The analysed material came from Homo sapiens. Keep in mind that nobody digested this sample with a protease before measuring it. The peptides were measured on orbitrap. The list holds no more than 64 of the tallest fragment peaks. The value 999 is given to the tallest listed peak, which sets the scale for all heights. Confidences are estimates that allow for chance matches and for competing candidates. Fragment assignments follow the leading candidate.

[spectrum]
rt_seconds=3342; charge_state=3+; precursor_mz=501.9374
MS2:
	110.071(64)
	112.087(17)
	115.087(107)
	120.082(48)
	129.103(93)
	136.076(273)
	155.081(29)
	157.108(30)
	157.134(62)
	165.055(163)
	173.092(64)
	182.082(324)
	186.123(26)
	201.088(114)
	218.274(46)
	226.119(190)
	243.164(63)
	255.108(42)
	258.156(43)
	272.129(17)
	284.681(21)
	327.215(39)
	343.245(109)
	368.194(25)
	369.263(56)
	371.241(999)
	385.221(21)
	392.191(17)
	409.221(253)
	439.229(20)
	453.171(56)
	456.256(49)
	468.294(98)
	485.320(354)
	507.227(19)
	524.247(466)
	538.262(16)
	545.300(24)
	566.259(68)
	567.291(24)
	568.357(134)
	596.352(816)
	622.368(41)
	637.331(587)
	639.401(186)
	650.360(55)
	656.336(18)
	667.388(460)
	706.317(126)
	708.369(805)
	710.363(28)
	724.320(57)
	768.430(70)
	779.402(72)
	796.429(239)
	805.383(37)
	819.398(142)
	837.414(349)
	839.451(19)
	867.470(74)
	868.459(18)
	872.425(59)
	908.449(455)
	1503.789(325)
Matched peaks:
182.082	y1
409.221	y3
524.247	y4
637.331	y5
708.369	y6
837.414	y7
908.449	y8
258.156	b2
371.241	b3
186.123	b3²⁺
468.294	b4
596.352	b5
667.388	b6
796.429	b7
867.470	b8
392.191	y3-NH3
819.398	y7-H2O
650.360	b6-NH3
779.402	b7-NH3
343.245	a3
568.357	a5
1503.789	parent
173.092	AE-CO internal
201.088	AE internal
226.119	PQ internal
385.221	LDR internal
456.256	ALDR internal
112.087	imm. R-NH3
136.076	imm. Y
Peptide matches:
- RTLPQAEALDRAY: very strong, 99%
Calculated monoisotopic mass: 1502.7841 Da; Precursor mass error: +4.1 ppm; Bond coverage: 10 of 12; Source protein: GTP:AMP phosphotransferase AK3, mitochondrial (AK3, Q9UIJ7); Organism: Homo sapiens